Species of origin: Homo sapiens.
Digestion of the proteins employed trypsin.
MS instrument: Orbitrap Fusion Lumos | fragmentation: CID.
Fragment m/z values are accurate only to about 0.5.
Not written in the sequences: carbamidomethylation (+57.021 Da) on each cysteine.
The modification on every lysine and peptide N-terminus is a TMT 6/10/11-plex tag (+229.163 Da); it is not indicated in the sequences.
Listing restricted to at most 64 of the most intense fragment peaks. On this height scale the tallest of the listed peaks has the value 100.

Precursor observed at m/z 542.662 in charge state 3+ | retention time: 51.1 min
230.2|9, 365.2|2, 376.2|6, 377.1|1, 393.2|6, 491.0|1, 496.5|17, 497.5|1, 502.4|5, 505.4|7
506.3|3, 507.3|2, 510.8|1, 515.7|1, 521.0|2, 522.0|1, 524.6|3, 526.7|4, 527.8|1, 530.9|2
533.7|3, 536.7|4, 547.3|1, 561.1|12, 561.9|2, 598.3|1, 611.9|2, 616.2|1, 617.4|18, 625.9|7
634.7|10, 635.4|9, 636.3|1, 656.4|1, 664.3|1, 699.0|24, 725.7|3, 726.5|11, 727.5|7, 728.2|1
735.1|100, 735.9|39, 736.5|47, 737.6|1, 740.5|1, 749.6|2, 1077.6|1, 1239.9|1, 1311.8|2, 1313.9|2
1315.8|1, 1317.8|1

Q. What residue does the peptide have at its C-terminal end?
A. Lysine, symbol K.

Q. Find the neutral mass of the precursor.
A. By the relation M = (m/z − 1.00728) × 3, M is 1624.964 Da.

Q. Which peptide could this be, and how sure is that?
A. YLEKEEK (confidence 0.99)

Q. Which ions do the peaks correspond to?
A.
376.2 y1
377.1 y1 isotope
393.2 b1
496.5 y4²⁺
505.4 y2
536.7 parent-H2O³⁺
561.1 y5²⁺
625.9 b6²⁺
635.4 b3
636.3 b3 isotope

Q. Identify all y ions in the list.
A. y1, y2, y4 and y5.

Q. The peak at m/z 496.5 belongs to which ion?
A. The peak at m/z 496.5 belongs to y4²⁺, i.e. the last 4 residues (KEEK), charge 2+.